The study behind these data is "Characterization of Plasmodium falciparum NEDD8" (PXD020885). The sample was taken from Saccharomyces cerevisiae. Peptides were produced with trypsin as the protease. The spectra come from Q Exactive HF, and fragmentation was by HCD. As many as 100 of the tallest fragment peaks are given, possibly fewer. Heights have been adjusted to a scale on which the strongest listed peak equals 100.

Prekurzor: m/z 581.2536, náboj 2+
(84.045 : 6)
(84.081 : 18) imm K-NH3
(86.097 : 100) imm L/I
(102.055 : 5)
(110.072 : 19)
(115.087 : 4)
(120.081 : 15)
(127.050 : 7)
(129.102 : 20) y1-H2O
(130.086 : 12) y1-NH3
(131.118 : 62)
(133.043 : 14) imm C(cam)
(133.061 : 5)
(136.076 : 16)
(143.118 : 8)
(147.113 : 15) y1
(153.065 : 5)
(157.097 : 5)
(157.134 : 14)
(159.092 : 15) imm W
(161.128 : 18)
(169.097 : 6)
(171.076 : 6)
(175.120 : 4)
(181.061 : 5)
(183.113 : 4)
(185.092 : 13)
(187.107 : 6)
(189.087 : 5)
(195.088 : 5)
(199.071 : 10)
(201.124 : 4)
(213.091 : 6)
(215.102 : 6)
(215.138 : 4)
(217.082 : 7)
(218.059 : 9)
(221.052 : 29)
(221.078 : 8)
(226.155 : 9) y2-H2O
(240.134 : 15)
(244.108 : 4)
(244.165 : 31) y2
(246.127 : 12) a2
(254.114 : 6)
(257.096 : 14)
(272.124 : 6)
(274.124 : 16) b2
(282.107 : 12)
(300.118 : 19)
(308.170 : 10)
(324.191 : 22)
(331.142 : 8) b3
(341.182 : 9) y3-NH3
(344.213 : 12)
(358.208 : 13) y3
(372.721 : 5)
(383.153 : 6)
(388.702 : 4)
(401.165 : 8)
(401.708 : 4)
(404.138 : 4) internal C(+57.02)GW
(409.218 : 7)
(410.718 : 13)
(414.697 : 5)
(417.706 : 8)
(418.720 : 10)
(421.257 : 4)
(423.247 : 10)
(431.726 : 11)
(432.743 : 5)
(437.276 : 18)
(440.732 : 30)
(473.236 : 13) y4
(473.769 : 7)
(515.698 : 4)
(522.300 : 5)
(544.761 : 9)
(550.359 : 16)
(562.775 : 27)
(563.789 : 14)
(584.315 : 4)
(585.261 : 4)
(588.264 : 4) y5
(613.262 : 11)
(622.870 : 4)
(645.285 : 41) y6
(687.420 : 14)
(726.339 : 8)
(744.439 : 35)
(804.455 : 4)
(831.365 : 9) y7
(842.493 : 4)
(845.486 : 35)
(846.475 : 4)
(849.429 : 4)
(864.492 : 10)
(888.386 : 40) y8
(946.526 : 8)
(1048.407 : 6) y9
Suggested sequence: LC(+57.02)GWGDDNPK
Assignment confidence: 99%
Mods: carbamidomethylation on C2
Theoretical neutral mass: 1160.4921 Da
Precursor error: +0.5 ppm
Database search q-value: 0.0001
Species: Saccharomyces cerevisiae
Residues the ladder does not order: none